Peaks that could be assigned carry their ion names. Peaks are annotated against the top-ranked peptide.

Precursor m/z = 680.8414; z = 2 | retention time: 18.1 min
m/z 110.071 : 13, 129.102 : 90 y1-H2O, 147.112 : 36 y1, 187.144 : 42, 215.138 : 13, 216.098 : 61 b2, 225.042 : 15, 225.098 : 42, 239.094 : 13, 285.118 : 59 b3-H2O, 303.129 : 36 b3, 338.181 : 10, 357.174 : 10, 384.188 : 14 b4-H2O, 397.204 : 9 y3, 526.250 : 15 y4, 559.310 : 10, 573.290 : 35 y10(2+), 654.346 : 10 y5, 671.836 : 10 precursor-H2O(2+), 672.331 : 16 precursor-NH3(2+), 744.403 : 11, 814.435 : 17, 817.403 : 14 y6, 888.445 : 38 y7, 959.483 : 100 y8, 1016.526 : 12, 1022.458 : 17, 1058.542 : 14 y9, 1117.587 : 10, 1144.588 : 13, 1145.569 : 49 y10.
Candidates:
1. TNSVAAYKEYSK (firm)
Modified residues: none
Formula: C60H93N15O21
Calculated monoisotopic mass: 1359.6670 Da
Precursor mass error: +0.9 ppm
Matched intensity: 71%
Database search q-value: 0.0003
Observed mass: 1359.668 Da
Order not shown by the fragments: T1-N2, Y10-S11

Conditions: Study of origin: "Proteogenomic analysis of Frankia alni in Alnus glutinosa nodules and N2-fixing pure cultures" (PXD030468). Experimental condition: organism: Frankia alni; strain: ACN14a. Proteins were cut into peptides with trypsin. Data acquired on Q Exactive HF.